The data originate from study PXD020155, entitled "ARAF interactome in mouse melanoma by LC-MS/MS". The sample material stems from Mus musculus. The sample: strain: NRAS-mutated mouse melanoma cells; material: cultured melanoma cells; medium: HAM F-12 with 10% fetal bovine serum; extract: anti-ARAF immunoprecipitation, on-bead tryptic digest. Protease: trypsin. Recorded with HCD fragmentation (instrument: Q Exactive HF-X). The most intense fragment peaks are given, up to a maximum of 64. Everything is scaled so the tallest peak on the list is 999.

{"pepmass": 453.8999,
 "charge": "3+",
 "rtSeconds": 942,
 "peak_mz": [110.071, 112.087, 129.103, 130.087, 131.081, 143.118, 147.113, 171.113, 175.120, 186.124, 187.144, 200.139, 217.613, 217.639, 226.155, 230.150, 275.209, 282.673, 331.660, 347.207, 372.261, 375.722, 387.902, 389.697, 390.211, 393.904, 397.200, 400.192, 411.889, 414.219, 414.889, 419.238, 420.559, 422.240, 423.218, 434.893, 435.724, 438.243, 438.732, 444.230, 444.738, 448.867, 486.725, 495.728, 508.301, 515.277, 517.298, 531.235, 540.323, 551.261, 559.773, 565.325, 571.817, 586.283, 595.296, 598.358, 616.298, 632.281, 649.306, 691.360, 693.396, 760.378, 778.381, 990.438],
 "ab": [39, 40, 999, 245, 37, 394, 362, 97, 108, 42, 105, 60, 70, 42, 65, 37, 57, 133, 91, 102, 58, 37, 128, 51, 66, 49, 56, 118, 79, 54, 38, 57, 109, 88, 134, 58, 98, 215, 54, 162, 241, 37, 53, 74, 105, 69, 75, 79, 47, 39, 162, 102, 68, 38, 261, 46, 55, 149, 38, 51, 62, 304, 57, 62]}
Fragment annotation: y1 +K (147.113), y8 (990.438), y8^2+ (495.728), y9^2+ +K (559.773), y10^2+ +A (595.296), y10^3+ (397.200), y11^3+ +L (434.893), b2 +GL (171.113), y1-H2O (129.103), y1-NH3 (130.087), y8-H2O^2+ (486.725), y9-NH3^2+ (551.261), y10-H2O^2+ (586.283), a2 (143.118), int NER (400.192), R-NH3 immonium (112.087)
Hits:
1. GLAKENEREGEK [90%]
Modifications: none
Precursor mass error: -0.8 ppm
Intensity explained: 43%
Cleavages seen: 5 of 11
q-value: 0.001
Protein's organism: Mus musculus
Neutral mass: 1358.678 Da
Order taken from the database: E5-E11